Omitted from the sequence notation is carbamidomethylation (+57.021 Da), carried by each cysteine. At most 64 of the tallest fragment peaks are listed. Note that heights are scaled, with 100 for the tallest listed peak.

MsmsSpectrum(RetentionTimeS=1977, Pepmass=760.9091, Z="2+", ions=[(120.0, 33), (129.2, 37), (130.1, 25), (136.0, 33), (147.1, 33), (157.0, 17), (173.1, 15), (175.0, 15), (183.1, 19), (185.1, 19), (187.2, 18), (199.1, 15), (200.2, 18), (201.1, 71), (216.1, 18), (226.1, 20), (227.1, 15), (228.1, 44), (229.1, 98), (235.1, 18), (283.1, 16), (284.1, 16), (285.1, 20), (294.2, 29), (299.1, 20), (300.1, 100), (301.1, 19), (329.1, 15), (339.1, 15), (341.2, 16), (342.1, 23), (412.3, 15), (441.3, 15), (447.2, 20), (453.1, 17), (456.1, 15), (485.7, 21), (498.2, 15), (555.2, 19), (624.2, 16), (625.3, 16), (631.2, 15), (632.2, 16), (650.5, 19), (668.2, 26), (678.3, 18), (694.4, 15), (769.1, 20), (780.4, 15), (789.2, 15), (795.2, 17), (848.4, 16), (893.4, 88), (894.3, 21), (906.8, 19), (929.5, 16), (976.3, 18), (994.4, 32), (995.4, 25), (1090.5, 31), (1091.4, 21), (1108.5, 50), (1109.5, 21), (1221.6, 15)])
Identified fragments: 120.0 = imm. F | 129.2 = y1-H2O | 147.1 = y1 | 201.1 = a2 | 229.1 = b2 | 294.2 = y2 | 300.1 = b3 | 441.3 = y3 | 447.2 = y7++ | 555.2 = y4 | 668.2 = y5 | 893.4 = y7 | 894.3 = y7 13C | 994.4 = y8 | 995.4 = y8 13C | 1108.5 = y9 | 1109.5 = y9 13C | 1221.6 = y10
Interpretation: DLALNTPQLNFFK
Match probability: 0.99
Other contenders: -
PTMs: none
Mass error: +0.1 ppm
Bond coverage: 10 of 12
Neutral mass: 1519.804 Da
Residues whose order the peaks leave open: D1-L2, P7-Q8

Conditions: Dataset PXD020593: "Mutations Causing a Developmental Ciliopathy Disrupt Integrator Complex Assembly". Organisms in this study: Drosophila melanogaster and Homo sapiens. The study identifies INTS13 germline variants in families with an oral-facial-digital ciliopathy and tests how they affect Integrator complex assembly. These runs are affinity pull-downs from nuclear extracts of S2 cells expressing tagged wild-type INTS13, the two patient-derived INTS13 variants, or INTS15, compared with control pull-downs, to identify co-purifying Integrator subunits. Protein cleavage by trypsin. Instrument used: Orbitrap Fusion. MS2 resolution: low (0.5 m/z tolerance).